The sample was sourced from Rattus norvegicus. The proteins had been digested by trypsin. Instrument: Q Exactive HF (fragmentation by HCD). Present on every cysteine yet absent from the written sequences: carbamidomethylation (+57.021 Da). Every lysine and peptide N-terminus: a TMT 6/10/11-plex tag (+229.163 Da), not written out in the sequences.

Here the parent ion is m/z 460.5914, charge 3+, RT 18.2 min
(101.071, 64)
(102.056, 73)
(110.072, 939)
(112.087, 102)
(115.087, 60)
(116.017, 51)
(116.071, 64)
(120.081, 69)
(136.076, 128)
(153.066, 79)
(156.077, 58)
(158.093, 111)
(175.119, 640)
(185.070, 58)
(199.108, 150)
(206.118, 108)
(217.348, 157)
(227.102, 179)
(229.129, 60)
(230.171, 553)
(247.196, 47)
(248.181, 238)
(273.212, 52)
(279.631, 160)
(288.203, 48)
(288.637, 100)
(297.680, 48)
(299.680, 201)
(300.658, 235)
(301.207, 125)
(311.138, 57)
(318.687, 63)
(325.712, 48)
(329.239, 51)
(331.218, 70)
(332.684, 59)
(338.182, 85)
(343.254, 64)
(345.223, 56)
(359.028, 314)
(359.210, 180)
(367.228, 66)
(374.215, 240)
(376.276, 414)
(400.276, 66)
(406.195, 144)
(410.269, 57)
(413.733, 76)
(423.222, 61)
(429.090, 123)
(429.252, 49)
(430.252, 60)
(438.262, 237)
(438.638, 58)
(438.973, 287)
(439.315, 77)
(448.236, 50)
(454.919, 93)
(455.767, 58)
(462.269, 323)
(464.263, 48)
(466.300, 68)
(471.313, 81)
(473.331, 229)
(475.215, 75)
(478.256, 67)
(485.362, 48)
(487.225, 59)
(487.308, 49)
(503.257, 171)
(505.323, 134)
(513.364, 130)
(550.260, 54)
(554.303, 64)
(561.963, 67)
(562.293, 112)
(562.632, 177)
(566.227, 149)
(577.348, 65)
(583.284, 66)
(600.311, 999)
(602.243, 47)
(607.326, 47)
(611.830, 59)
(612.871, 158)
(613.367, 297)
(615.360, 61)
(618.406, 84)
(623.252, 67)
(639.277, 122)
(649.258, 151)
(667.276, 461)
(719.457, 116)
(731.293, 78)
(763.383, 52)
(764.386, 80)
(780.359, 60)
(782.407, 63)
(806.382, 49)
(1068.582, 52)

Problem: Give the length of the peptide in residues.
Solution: Number of residues: 9.

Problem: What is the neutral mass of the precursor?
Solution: Mass (neutral) 1378.752 Da, computed as (m/z − 1.00728) × 3.

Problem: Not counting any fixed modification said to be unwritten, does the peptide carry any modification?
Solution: No, none.

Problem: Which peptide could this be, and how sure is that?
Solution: RPDLDEIHR - high, 85%; alternatively other - very low, 15%

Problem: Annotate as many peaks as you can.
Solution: 102.056 is immonium E, 110.072 is immonium H, 112.087 is immonium R-NH3, 158.093 is y1-NH3, 175.119 is y1, 230.171 is tag ion, 299.680 is b3 2+, 413.733 is b5 2+, 454.919 is precursor-NH3 3+, 466.300 is b2-NH3, 478.256 is b6 2+, 554.303 is y4, 782.407 is y6, 1068.582 is b7

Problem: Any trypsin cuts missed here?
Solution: No missed sites.